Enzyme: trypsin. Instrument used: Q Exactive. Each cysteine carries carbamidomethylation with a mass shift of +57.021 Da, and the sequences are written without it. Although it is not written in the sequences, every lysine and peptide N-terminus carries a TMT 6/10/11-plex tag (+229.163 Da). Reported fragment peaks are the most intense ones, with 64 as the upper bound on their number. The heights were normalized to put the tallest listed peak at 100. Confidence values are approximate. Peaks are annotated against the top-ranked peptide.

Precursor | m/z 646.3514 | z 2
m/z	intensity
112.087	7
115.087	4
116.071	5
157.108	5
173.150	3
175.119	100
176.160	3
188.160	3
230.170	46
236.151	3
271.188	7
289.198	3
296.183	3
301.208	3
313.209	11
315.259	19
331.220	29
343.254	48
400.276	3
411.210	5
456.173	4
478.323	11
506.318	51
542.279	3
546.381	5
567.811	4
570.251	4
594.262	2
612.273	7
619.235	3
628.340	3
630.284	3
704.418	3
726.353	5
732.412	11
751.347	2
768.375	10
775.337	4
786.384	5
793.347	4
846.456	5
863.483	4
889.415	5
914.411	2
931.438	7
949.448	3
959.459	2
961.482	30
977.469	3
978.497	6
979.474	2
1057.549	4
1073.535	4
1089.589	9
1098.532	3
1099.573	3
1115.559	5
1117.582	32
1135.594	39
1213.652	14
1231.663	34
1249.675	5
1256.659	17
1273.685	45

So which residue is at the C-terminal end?
R (arginine).

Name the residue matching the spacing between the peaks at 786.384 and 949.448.
Gap of 163.064 observed, consistent with residue mass 163.063 for tyrosine (Y).

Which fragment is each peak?
ion	m/z
y1	175.119
y2	331.220
y6	786.384
y7	949.448
b1	343.254
b2	506.318
b4	732.412
b5	846.456
b6	961.482
b7	1117.582
y1-H2O	157.108
y2-H2O	313.209
y4-H2O	542.279
y6-H2O	768.375
y7-H2O	931.438
b7-H2O	1099.573
a1	315.259
a2	478.323
a4	704.418
a7	1089.589
PEND internal	456.173
PENDR internal	612.273
imm. R-NH3	112.087
tag ion	230.170

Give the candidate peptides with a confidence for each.
LYPENDRR
Probability correct: 99%